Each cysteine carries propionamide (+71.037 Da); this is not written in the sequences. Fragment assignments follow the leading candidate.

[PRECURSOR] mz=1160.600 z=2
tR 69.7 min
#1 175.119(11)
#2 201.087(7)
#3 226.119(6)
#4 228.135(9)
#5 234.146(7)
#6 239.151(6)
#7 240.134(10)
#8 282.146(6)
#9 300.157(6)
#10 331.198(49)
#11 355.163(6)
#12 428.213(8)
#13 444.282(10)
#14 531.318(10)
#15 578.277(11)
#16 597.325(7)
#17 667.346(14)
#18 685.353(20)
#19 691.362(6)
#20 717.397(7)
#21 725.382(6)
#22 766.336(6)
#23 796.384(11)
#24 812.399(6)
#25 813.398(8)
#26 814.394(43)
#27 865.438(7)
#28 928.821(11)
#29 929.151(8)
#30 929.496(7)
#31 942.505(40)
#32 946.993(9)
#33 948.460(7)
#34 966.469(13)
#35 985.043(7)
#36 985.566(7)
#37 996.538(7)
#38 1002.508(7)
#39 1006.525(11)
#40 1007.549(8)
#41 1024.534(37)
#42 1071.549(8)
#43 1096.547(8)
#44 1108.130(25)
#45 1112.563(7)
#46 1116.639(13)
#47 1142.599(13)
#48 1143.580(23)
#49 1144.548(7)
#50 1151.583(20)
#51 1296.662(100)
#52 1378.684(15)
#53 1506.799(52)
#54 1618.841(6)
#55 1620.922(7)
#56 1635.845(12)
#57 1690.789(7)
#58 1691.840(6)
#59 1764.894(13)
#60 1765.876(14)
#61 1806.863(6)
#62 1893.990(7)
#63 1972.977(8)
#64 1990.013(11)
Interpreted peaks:
234.146	y2 +SK
331.198	y3 +P
444.282	y4 +L
531.318	y5 +S
717.397	y6 +W
942.505	y8 +PQ
1071.549	y9 +E
1296.662	y11 +PQ
1506.799	y13 +PI
1635.845	y14 +E
1764.894	y15 +E
946.993	y16²⁺ +K
201.087	b2 +EA
300.157	b3 +V
428.213	b4 +Q
685.353	b6 +KE
814.394	b7 +E
1024.534	b9 +PI
1378.684	b12 +PQE
1990.013	b17
1002.508	y17-NH3²⁺
282.146	b3-H2O
667.346	b6-H2O
796.384	b7-H2O
1006.525	b9-H2O
1972.977	b17-NH3
996.538	a9
1151.583	parent-H2O²⁺
226.119	internal-PQ
228.135	internal-VQ
355.163	internal-PQE
Sequences that fit: {"EAVQKEEPIPQEPQWSLPSK": 0.99}
Mods: none
Elemental formula: C104H162N26O34
Calculated monoisotopic mass: 2319.1747 Da
Share of listed intensity explained: 65%
Bonds covered: 14 of 19
Protein match: MAP7 domain-containing protein 1 (MAP7D1, Q3KQU3)
Location: 759-778
Organism: Homo sapiens
Stretches of unproven order: E1-A2, P8-I9, P10-Q11, P13-Q14, S19-K20

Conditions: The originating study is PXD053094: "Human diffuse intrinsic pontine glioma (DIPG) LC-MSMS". The specimen is from Homo sapiens. The sample: material: anti-Flag immunoprecipitate from whole-cell lysate; extract: Flag affinity pull-down, SDS-PAGE gel bands. Digestion was done with trypsin. Tandem mass spectra were obtained on Q Exactive HF by means of HCD fragmentation.